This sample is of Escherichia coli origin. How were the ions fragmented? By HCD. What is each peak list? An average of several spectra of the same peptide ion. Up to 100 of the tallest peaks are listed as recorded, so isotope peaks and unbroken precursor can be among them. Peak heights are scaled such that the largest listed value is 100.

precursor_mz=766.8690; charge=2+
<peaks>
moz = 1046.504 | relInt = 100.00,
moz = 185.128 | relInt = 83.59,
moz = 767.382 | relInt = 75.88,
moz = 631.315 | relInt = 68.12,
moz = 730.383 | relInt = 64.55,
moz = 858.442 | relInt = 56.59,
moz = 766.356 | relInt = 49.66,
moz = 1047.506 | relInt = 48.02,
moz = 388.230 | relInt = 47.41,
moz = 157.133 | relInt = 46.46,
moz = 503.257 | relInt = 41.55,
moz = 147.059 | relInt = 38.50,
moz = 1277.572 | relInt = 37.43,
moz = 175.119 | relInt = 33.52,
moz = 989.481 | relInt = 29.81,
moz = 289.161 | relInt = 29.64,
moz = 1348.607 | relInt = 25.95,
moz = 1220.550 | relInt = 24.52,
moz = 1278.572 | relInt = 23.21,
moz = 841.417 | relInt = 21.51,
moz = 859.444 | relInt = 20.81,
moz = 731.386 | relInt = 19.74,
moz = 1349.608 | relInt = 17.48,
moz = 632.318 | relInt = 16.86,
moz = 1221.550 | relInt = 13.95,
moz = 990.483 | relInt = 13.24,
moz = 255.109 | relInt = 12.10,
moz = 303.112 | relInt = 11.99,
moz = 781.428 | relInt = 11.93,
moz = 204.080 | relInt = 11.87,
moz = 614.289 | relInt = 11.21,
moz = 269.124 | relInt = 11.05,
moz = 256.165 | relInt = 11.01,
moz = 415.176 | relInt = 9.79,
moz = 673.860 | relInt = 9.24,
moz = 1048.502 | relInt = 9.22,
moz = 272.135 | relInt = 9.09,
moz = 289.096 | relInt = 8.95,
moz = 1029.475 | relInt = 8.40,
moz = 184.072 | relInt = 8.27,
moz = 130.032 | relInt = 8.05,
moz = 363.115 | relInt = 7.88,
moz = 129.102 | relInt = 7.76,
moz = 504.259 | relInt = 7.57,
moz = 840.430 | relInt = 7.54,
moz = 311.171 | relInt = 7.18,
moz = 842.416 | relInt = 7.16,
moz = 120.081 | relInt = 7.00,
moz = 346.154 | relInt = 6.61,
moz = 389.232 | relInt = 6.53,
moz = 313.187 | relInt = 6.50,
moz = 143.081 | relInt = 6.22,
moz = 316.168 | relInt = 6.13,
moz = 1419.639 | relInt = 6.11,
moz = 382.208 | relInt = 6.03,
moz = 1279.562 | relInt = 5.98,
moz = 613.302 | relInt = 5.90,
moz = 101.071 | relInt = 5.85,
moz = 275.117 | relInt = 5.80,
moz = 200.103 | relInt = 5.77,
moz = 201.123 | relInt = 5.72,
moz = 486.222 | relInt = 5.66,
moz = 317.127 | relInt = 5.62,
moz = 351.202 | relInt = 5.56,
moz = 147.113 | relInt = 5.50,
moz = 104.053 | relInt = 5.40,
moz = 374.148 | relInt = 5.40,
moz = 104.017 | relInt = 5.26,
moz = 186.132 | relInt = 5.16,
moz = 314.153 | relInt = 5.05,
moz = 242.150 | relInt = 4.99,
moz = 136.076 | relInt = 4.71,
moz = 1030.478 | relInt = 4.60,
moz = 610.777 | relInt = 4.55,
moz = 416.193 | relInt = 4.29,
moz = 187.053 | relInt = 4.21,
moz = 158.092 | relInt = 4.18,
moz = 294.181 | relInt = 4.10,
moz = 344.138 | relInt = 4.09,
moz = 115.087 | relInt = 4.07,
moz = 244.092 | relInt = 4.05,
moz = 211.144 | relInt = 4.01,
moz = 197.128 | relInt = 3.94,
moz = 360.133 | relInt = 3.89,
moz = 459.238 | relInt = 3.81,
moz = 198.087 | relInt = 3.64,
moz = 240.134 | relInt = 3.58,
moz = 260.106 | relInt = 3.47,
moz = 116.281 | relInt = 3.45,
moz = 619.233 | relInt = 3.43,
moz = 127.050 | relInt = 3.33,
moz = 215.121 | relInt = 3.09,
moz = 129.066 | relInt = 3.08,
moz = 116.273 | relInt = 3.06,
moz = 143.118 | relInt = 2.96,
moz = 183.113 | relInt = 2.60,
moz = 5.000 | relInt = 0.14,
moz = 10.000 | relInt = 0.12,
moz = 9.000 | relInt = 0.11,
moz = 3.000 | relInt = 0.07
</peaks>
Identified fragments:
  175.119 y1 +R
  289.161 y2 +N
  388.230 y3 +V
  503.257 y4 +D
  631.315 y5 +Q
  730.383 y6 +V
  858.442 y7 +Q
  989.481 y8 +M
  1046.504 y9 +G
  1220.550 y10 +C[+71.0371]
  610.777 y10 2+
  1277.572 y11 +G
  1348.607 y12 +A
  1419.639 y13 +A
  185.128 b2 +IA
  256.165 b3 +A
  313.187 b4 +G
  158.092 y1-NH3
  272.135 y2-NH3
  613.302 y5-H2O
  614.289 y5-NH3
  840.430 y7-H2O
  841.417 y7-NH3
  1029.475 y9-NH3
  157.133 a2
  115.087 int(AA-CO)
  129.066 int(AG)
  143.081 int(AA)
  200.103 int(AAG)
  244.092 int(QD)
  260.106 int(MQ)
  289.096 int(GC[+71.0371]G)
  303.112 int(AGC[+71.0371])
  317.127 int(GMQ)
  360.133 int(AGC[+71.0371]G)
  363.115 int(C[+71.0371]GM)
  374.148 int(AAGC[+71.0371])
  416.193 int(GMQV)
  101.071 imm. Q
  104.053 imm. M
  186.132 b2 isotope
  389.232 y3 isotope
  504.259 y4 isotope
  632.318 y5 isotope
  731.386 y6 isotope
  842.416 y7-NH3 isotope
  859.444 y7 isotope
  990.483 y8 isotope
  1030.478 y9-NH3 isotope
  1047.506 y9 isotope
  1048.502 y9 2nd isotope
  1221.550 y10 isotope
  1278.572 y11 isotope
  1279.562 y11 2nd isotope
  1349.608 y12 isotope
Best candidate: IAAGC[+71.0371]GMQVQDVNR
Conf.: confident, 99%
Alternatives: none
Mods: propionamide on C5
Elemental formula: C61H105N21O21S2
Calculated mass: 1531.7235 Da
Order taken from the database: none